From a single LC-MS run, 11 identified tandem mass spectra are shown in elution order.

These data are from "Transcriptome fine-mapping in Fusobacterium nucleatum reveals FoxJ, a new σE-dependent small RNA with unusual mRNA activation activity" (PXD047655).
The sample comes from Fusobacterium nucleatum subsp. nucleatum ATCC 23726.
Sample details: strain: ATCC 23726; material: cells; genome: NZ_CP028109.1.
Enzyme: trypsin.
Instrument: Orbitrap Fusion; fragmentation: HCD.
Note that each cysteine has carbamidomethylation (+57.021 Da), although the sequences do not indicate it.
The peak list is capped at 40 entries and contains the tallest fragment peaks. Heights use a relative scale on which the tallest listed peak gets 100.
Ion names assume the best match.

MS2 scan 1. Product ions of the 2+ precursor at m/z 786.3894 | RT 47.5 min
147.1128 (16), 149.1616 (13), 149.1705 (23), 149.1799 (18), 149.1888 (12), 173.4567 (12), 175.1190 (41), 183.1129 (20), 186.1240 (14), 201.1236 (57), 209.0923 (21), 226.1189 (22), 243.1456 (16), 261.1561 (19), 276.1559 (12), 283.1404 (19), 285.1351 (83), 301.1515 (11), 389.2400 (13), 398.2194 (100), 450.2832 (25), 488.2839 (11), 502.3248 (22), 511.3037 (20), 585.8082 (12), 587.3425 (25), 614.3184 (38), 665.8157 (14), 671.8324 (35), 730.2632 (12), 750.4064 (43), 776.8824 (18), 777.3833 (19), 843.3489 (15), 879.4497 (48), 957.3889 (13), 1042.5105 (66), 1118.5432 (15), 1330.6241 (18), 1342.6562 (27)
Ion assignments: 147.1128: y1 +K, 261.1561: y2 +N, 488.2839: y4 +NL, 1118.5432: y9, 243.1456: b2 +KN, 226.1189: b2-NH3, 777.3833: p-H2O++
Candidate: KNPNGYCHINLNK
Probability correct: 90%

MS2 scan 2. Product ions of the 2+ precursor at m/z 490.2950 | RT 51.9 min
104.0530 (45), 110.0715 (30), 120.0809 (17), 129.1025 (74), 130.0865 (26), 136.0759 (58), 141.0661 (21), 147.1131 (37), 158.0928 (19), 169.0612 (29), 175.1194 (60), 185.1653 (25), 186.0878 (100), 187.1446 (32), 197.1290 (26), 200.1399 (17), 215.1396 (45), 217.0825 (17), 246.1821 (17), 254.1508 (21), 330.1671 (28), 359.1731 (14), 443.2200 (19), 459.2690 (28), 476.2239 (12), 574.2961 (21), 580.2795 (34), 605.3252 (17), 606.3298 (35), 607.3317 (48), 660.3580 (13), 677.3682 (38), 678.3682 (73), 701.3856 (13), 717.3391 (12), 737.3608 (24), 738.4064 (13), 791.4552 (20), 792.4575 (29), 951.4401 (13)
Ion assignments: 147.1131: y1 +K, 246.1821: y2 +V, 738.4064: y6, 129.1025: y1-H2O, 130.0865: y1-NH3, 136.0759: Y immonium
Candidate: KLSELYVK
Probability correct: 90%
Further peaks fit a co-eluting peptide: DGMTISFHHHMR [z=3] - 175.1194: y1, 443.2200: y3, 580.2795: y4, 717.3391: y5, 951.4401: y7

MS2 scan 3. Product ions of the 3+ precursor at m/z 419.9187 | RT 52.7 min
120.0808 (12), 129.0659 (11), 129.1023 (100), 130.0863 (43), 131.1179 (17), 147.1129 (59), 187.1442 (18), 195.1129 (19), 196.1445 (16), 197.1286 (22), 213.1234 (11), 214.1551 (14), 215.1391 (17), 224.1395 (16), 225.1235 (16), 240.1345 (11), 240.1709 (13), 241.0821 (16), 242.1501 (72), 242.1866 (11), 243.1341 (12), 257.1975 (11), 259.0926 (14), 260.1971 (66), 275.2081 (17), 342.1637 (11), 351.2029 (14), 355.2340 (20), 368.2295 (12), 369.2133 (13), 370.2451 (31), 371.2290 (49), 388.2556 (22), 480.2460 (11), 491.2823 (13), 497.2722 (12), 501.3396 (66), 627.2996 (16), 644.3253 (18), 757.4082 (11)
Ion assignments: 147.1129: y1 +K, 260.1971: y2 +L, 388.2556: y3 +Q, 501.3396: y4 +L, 257.1975: b2 +KK, 129.1023: b2++, 644.3253: b5 +EEE, 757.4082: b6 +I, 130.0863: y1-NH3, 242.1866: y2-H2O, 370.2451: y3-H2O, 371.2290: y3-NH3, 240.1709: b2-NH3, 368.2295: b3-H2O, 369.2133: b3-NH3, 497.2722: b4-H2O, 627.2996: b5-NH3, 214.1551: internal LQ-CO, 215.1391: internal EI-CO, 225.1235: internal EI-H2O, 241.0821: internal EE-H2O, 242.1501: internal LQ, 243.1341: internal EI, 259.0926: internal EE, 355.2340: internal ILQ
Candidate: KKEEEILQLK
Probability correct: 99%

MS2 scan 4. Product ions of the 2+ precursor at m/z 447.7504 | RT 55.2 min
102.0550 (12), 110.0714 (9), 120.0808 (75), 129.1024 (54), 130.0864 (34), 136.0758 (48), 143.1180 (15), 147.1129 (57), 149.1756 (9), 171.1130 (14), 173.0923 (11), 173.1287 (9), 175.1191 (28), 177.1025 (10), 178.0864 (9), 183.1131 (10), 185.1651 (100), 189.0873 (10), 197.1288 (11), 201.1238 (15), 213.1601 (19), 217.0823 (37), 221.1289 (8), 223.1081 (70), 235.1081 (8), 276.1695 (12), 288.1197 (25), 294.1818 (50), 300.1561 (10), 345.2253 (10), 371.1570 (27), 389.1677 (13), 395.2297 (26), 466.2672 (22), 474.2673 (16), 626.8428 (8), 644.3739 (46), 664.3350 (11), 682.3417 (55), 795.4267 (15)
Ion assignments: 147.1129: y1 +K, 294.1818: y2 +F, 395.2297: y3 +T, 466.2672: y4 +A, 682.3417: y6 +SE, 795.4267: y7 +L, 213.1601: b2 +VL, 129.1024: y1-H2O, 130.0864: y1-NH3, 276.1695: y2-H2O, 664.3350: y6-H2O, 185.1651: a2, 173.0923: internal AT, 173.1287: internal LS-CO, 183.1131: internal LS-H2O, 189.0873: internal SE-CO, 201.1238: internal LS, 217.0823: internal SE, 288.1197: internal SEA, 389.1677: internal SEAT, 102.0550: E immonium, 120.0808: F immonium
Candidate: VLSEATFK
Probability correct: 99%

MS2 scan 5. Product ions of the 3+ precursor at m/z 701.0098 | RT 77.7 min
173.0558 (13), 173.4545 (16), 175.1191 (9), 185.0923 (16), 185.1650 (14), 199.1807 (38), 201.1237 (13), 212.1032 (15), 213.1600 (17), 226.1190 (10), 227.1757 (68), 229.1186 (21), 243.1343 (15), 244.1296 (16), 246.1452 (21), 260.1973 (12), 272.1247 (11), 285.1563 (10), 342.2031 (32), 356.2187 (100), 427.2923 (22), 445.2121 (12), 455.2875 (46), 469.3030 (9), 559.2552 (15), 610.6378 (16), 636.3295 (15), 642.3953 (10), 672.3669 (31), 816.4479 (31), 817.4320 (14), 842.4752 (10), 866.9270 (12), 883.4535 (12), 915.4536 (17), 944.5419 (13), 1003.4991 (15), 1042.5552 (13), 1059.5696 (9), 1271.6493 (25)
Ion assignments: 260.1973: y2 +LK, 816.4479: y8, 944.5419: y9 +K, 1059.5696: y10 +D, 1271.6493: y12 +PD, 636.3295: y12++, 866.9270: y16++, 915.4536: y17++ +P, 610.6378: y17+++, 173.0558: b2 +DG, 272.1247: b3 +V, 883.4535: y17-CH4SO++, 244.1296: a3, 445.2121: internal PSIM(ox), 559.2552: internal PSIM(ox)N
Candidate: DGVPSIM(ox)NPDDKGGLEEALK
Probability correct: 90%

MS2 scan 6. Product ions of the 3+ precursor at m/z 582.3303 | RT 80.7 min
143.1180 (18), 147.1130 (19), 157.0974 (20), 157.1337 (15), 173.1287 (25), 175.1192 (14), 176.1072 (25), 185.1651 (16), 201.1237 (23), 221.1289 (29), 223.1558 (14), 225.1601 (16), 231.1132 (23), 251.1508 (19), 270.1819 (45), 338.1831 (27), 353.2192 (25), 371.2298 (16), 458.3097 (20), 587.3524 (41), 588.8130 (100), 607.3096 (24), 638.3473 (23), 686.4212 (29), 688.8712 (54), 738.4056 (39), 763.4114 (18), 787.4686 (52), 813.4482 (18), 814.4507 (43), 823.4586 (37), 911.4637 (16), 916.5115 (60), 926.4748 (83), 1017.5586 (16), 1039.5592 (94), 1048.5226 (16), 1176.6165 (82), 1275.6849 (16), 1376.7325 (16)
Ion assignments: 147.1130: y1 +K, 607.3096: y5, 763.4114: y6 +R, 926.4748: y7 +Y, 1039.5592: y8 +L, 1176.6165: y9 +H, 588.8130: y9++, 1275.6849: y10 +V, 638.3473: y10++, 1376.7325: y11 +T, 688.8712: y11++, 738.4056: y12++ +V, 823.4586: y14++ +GL, 157.0974: b2 +VG, 270.1819: b3 +L, 814.4507: y14-H2O++, 173.1287: internal VT-CO, 201.1237: internal VT, 223.1558: internal HL-CO, 251.1508: internal HL, 338.1831: internal TVH, 371.2298: internal GLVT
Candidate: VGLVTVHLYRPFSEK
Probability correct: 99%

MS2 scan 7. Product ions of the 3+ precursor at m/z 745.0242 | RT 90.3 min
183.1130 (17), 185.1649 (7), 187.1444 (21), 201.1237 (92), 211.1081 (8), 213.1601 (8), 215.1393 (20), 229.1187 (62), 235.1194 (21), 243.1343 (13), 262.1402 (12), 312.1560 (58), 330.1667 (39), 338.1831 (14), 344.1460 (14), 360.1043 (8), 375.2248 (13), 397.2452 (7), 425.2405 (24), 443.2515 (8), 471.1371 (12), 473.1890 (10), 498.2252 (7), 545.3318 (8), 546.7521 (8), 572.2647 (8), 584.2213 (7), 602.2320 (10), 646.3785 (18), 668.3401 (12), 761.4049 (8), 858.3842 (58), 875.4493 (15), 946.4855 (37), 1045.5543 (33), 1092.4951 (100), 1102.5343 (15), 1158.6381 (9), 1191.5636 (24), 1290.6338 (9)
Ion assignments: 338.1831: y2 +YR, 858.3842: y6, 498.2252: y7++ +H, 1092.4951: y8 +P, 546.7521: y8++, 1191.5636: y9 +V, 1290.6338: y10 +V, 229.1187: b2 +EV, 211.1081: b2-H2O, 201.1237: a2, 185.1649: internal VI-CO, 213.1601: internal VI, 215.1393: internal IE-CO, 235.1194: internal PH, 243.1343: internal IE, 344.1460: internal DDL, 360.1043: internal EDD, 473.1890: internal EDDL
Candidate: EVIEEDDLVVPHPYMEYR
Probability correct: 90%
Further peaks fit a co-eluting peptide: DLTIVANDTGLIDK [z=2] - 262.1402: y2, 330.1667: b3, 375.2248: y3, 443.2515: b4, 545.3318: y5, 646.3785: y6, 761.4049: y7, 875.4493: y8, 946.4855: y9, 1045.5543: y10, 1158.6381: y11

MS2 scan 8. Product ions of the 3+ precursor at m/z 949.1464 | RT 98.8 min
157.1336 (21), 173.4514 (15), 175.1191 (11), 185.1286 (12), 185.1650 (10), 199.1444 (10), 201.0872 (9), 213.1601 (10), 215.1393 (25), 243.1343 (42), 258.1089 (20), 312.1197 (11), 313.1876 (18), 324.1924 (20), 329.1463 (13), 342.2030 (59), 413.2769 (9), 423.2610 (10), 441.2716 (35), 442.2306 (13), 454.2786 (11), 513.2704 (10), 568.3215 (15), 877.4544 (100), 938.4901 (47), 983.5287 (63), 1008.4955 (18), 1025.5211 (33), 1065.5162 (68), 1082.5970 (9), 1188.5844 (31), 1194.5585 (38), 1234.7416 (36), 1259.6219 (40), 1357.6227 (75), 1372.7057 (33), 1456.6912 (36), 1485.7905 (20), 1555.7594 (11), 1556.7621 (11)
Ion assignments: 454.2786: y4, 568.3215: y5 +N, 938.4901: y8 +PCI, 1025.5211: y9 +S, 1188.5844: y10 +Y, 1259.6219: y11 +A, 1372.7057: y12 +I, 1485.7905: y13 +I, 185.1286: b2 +AI, 313.1876: b3 +Q, 442.2306: b4 +E, 513.2704: b5 +A, 1008.4955: y9-NH3, 1456.6912: b14-NH3, 157.1336: a2, 329.1463: internal QEA
Candidate: AIQEAESYNGPSIIIAYSPCINHGIK
Probability correct: 90%
Further peaks fit a co-eluting peptide: EIVVVYEGMPSYGGLAGR [z=2] - 175.1191: y1, 243.1343: b2, 342.2030: b3, 441.2716: b4, 877.4544: y9, 1065.5162: y11, 1194.5585: y12, 1357.6227: y13, 1555.7594: y15

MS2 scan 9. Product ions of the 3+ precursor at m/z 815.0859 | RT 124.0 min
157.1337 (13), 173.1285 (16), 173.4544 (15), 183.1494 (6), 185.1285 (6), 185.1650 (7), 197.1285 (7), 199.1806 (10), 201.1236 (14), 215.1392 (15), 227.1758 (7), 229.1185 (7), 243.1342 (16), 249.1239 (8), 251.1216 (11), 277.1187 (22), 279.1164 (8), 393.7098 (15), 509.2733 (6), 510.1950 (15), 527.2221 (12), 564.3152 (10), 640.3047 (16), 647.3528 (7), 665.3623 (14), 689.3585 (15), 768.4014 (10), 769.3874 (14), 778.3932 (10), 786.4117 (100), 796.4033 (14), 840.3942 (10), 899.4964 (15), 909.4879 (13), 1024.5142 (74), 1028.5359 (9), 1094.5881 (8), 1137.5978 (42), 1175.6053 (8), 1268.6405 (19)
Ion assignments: 689.3585: y6, 786.4117: y7 +P, 393.7098: y7++, 899.4964: y8 +L, 1028.5359: y9 +E, 1175.6053: y10 +F, 185.1285: b2 +AI, 564.3152: b5 +IEH, 665.3623: b6 +T, 796.4033: b7 +M, 909.4879: b8 +L, 1024.5142: b9 +D, 1137.5978: b10 +I, 1268.6405: b11 +M, 768.4014: y7-H2O, 769.3874: y7-NH3, 647.3528: b6-H2O, 778.3932: b7-H2O, 157.1337: a2, 199.1806: internal II-CO, 201.1236: internal LD-CO, 215.1392: internal IE-CO, 227.1758: internal II, 229.1185: internal LD, 243.1342: internal IE, 249.1239: internal FE-CO, 251.1216: internal MF-CO, 277.1187: internal FE, 279.1164: internal MF, 527.2221: internal PSNNN, 640.3047: internal PSNNNI
Candidate: AIIEHTMLDIMFELPSNNNIK
Probability correct: 99%

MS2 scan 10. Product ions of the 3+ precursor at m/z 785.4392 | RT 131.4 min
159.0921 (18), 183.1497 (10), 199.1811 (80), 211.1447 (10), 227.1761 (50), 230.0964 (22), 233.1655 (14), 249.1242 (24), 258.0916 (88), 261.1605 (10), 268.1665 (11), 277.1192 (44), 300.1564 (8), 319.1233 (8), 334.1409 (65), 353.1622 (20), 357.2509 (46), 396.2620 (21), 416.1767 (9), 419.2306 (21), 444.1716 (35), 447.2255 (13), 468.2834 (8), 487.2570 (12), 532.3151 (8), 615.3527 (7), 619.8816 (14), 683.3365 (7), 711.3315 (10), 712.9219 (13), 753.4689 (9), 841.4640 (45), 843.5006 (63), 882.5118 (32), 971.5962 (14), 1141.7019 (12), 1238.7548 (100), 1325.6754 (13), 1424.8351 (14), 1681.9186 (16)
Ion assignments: 357.2509: y3 +PLK, 843.5006: y7, 971.5962: y8 +K, 1141.7019: y10 +GL, 1238.7548: y11 +P, 619.8816: y11++, 1424.8351: y12 +W, 712.9219: y12++, 1681.9186: y14 +PC, 841.4640: y14++, 227.1761: b2 +IL, 468.2834: y4-H2O, 615.3527: y5-H2O, 199.1811: a2, 183.1497: internal IP-CO, 211.1447: internal IP, 230.0964: internal PC-CO, 233.1655: internal LF-CO, 249.1242: internal FE-CO, 258.0916: internal PC, 261.1605: internal LF, 268.1665: internal GIP, 277.1192: internal FE, 300.1564: internal EGI, 334.1409: internal FEG, 396.2620: internal PGLK, 444.1716: internal PCW, 447.2255: internal LFEG, 487.2570: internal PLFE, 711.3315: internal PCWPGL, 159.0921: W immonium
Candidate: ILFEGIPCWPGLKPLFEPLK
Probability correct: 90%

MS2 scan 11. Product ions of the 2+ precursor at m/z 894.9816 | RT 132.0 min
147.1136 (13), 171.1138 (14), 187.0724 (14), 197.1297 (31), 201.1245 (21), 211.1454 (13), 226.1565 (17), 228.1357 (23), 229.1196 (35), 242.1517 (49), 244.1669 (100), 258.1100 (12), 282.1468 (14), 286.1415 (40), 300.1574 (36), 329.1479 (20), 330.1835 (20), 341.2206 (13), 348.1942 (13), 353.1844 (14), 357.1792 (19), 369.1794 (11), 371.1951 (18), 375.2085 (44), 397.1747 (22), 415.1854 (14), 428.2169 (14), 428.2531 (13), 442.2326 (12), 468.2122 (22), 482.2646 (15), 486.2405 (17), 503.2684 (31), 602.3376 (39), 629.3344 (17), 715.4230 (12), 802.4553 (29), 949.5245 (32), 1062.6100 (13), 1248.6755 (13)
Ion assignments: 147.1136: y1 +K, 244.1669: y2 +P, 375.2085: y3 +M, 503.2684: y4 +Q, 602.3376: y5 +V, 715.4230: y6 +I, 802.4553: y7 +S, 949.5245: y8 +F, 1062.6100: y9 +L, 1248.6755: y11 +DA, 242.1517: b3 +AAV, 371.1951: b4 +E, 428.2169: b5 +G, 226.1565: y2-H2O, 486.2405: y4-NH3, 353.1844: b4-H2O, 171.1138: internal AV, 187.0724: internal EG, 201.1245: internal SI, 228.1357: internal VQ, 229.1196: internal VE, 282.1468: internal AVE-H2O, 286.1415: internal VEG, 300.1574: internal AVE, 330.1835: internal LFS-H2O, 341.2206: internal IVQ, 348.1942: internal LFS, 357.1792: internal AVEG, 415.1854: internal EGLD, 428.2531: internal SIVQ
Candidate: AAVEGLDALFSIVQMPK
Probability correct: 99%